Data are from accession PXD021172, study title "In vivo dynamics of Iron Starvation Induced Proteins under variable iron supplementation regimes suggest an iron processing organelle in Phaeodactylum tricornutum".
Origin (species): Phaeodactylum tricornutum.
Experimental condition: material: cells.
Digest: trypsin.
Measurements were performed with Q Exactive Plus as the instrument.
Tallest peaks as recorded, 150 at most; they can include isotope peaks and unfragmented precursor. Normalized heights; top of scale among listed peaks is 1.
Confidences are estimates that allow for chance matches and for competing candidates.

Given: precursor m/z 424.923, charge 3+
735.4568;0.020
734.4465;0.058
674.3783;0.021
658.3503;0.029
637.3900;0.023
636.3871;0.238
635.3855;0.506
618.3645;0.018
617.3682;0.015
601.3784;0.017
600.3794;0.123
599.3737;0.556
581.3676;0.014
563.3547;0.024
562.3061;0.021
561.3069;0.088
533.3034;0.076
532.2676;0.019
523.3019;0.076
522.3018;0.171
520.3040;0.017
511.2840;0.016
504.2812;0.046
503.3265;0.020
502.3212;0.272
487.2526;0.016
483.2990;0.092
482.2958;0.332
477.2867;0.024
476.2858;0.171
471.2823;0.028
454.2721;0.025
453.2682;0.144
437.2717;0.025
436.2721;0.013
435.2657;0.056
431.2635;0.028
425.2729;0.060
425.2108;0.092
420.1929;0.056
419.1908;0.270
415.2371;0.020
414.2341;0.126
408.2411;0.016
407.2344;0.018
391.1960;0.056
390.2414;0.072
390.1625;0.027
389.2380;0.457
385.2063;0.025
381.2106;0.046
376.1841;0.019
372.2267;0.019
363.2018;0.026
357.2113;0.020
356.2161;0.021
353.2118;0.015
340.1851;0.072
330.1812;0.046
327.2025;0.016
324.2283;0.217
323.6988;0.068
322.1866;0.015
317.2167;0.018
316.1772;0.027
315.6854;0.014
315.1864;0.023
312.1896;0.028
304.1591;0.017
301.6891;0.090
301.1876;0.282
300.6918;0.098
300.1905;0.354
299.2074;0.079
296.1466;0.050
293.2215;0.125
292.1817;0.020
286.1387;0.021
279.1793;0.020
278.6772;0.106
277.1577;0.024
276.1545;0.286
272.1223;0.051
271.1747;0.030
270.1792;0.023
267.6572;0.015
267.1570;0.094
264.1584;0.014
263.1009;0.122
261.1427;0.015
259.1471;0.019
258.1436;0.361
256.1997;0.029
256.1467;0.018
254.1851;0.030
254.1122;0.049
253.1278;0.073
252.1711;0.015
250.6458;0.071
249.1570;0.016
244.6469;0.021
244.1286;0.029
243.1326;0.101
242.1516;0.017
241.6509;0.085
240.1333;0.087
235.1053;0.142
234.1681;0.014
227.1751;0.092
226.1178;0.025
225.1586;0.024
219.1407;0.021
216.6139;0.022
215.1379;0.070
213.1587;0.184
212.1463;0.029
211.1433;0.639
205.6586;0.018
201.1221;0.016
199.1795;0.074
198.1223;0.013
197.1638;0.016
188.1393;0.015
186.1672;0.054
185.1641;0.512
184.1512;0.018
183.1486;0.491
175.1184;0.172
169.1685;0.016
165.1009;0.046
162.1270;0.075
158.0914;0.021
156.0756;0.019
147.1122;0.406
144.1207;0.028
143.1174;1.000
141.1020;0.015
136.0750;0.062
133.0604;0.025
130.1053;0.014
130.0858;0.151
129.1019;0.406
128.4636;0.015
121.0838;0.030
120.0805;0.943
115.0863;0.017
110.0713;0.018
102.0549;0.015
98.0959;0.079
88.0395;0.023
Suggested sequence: [+57.0215]-LKDFLPLLEK (favoured, 65%); LK[+57.0215]DFLPLLEK (outside chance, 5%)
Measured neutral mass: 1271.747 Da
Assigned peaks (best match): 143.12 = a1, 120.08 = immonium F, 211.14 = internal LP, 599.37 = y5, 183.15 = internal LP-CO, 389.24 = y3, 147.11 = y1, 129.10 = y1-H2O, 258.14 = y2-H2O, 300.19 = y5++, 276.15 = y2, 502.32 = y4, 324.23 = internal LPL, 130.09 = y1-NH3, 453.27 = internal PLLE, 235.11 = internal DF-CO, 414.23 = b3, 600.38 = y5 M+1, 263.10 = internal DF, 243.13 = internal LE, 300.69 = y5++ M+1, 227.18 = internal LL, 561.31 = b4, 299.21 = b2, 533.30 = a4, 199.18 = internal LL-CO, 390.24 = y3 M+1, 215.14 = internal LE-CO, 391.20 = internal KDF, 504.28 = internal KDFL, 121.08 = immonium F M+1, 244.13 = internal KD, 212.15 = internal LP M+1, 144.12 = a1 M+1, 454.27 = internal PLLE M+1, 277.16 = y2 M+1, 88.04 = immonium D, 356.22 = internal LLE, 674.38 = b5, 562.31 = b4 M+1, 503.33 = y4 M+1, 415.24 = b3 M+1, 376.18 = internal DFL, 259.15 = y2-H2O M+1, 184.15 = internal LP-CO M+1, 601.38 = y5 M+2, 102.05 = immonium E, 141.10 = b2-H2O++, 130.11 = y1-H2O M+1, 581.37 = y5-H2O